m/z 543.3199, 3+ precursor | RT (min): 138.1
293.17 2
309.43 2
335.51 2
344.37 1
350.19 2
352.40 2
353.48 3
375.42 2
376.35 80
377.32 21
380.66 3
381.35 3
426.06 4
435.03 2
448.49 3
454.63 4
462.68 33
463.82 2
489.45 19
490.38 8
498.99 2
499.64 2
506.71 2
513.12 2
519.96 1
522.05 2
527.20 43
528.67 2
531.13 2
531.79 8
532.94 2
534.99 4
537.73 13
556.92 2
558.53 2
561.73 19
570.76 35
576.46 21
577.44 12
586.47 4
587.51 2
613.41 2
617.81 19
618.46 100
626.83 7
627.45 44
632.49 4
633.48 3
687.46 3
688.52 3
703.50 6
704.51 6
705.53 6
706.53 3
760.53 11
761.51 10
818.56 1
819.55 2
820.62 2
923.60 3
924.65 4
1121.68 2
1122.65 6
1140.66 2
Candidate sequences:
* (tmt)-GVFVAGYESLK(tmt): 99%
Monoisotopic mass: 1626.9387 Da
Precursor error: -0.5 ppm
Matched intensity: 55%
Bond coverage: 7 of 10
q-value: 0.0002
Source protein: Integrator complex assembly factor WDR73 (WDR73, Q6P4I2)
Observed mass: 1626.938 Da
Matched peaks:
y1: 376.35
y1 isotope: 377.32
y5^2: 435.03
b7^2: 462.68
y2: 489.45
y2 isotope: 490.38
b8^2: 527.20
precursor-18^3: 537.73
y3-18: 558.53
b9-18^2 or b9-17^2: 561.73
b9^2: 570.76
y3: 576.46
b10-18^2: 617.81
b4: 632.49
y4-18: 687.46
b5: 703.50
b6: 760.53
b7: 923.60
b9-18: 1121.68

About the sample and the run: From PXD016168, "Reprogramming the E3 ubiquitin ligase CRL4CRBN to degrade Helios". Source species: Homo sapiens. Sample conditions: run type: fraction series; strain: Jurkat; material: cells; health: T-cell acute lymphoblastic leukemia cell line; time: 4 hours; tmt channels: vehicle (DMSO) x3, ALV1 1 µM, ALV2 1 µM; fraction: 18. Enzyme: trypsin. Mass spectrometer: Orbitrap Fusion Lumos. Fragmentation method: CID. Low-resolution MS/MS; allow 0.5 m/z on fragment masses.